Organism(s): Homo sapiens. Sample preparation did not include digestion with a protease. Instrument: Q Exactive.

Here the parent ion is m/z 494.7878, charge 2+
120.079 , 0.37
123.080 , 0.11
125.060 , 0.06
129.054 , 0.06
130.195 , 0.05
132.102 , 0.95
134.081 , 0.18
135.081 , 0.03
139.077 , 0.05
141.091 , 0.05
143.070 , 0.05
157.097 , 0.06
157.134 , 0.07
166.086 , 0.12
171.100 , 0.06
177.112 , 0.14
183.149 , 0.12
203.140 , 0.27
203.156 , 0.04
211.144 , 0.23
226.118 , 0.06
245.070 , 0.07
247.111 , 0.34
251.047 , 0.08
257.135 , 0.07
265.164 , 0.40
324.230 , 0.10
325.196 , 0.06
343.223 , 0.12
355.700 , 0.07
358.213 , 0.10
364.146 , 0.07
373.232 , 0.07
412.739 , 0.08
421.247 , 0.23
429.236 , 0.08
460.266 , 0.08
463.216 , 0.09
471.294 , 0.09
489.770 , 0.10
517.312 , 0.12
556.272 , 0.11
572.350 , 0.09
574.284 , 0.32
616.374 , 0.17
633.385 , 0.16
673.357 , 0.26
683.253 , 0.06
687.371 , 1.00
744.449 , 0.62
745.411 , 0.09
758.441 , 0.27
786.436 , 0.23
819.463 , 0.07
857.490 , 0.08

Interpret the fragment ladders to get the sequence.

At charge 2+, a precursor m/z of 494.7878 gives a neutral mass of 987.561 Da.

Start at 1.007 (a proton) and follow the b series from the N-terminus:
b2 211.144: +210.137 = maybe L/I + P; order not shown
b3 324.230: +113.086 = L/I
b4 471.294: +147.064 = F
b5 572.350: +101.056 = T
b6 687.371: +115.021 = D
b7 786.436: +99.065 = V
b8 857.490: +71.054 = A
From: last b ion; to: whole peptide (MH+ - H2O); difference: 113.07 = L/I

Result: [210.137]LFTDVAL, incomplete where a mass is shown. Any L could be I.

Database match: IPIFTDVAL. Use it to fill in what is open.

The gap of 210.137 is IP, calculated 210.137.
Total: 987.564 Da calculated, 987.561 Da from the precursor.

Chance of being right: 99%
Annotation:
120.079 → imm(F)
132.102 → y1
183.149 → a2
203.140 → y2
211.144 → b2
324.230 → b3
358.213 → int. PIF
463.216 → int. FTDV
471.294 → b4
572.350 → b5
574.284 → int. PIFTD
673.357 → int. PIFTDV
687.371 → b6
758.441 → a7
786.436 → b7
857.490 → b8